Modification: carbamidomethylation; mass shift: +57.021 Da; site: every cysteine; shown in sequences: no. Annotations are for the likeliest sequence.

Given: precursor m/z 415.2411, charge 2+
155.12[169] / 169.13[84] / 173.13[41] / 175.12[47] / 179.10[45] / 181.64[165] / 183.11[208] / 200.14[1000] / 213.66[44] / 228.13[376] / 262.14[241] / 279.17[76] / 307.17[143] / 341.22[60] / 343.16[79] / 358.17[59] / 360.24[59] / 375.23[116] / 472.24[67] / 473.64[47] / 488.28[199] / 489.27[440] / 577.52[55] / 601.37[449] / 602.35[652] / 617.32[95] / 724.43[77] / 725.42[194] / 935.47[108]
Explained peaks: a2 = 200.14; b2 = 228.13; y2 = 262.14; b3 = 341.22; int. NID = 343.16; y3 = 375.23; y4-NH3 = 472.24; y4 = 489.27; y5 = 602.35
Top candidate: NLINIDK 95%
PTMs: none | Elemental formula: C36H64N10O12 | Calculated monoisotopic mass: 828.4705 Da | Precursor mass error: -3.5 ppm | Explained intensity: 56% | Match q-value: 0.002 | Observed mass: 828.468 Da | Residues whose order the peaks leave open: N1-L2, D6-K7

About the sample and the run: Source species: Saccharomyces cerevisiae. Vacuole isolation from stationary-phase cells; digestion with the Preomics iST kit; label-free DDA on an Orbitrap Eclipse with FAIMS (-45/-65 V); Proteome Discoverer search against UniProt yeast, 1% FDR. Experimental condition: strain: BY4741; material: isolated vacuoles; genotype: wild type; time: stationary phase. Proteins were subjected to digestion with trypsin. Instrument used: Orbitrap Eclipse. Fragmentation used: HCD.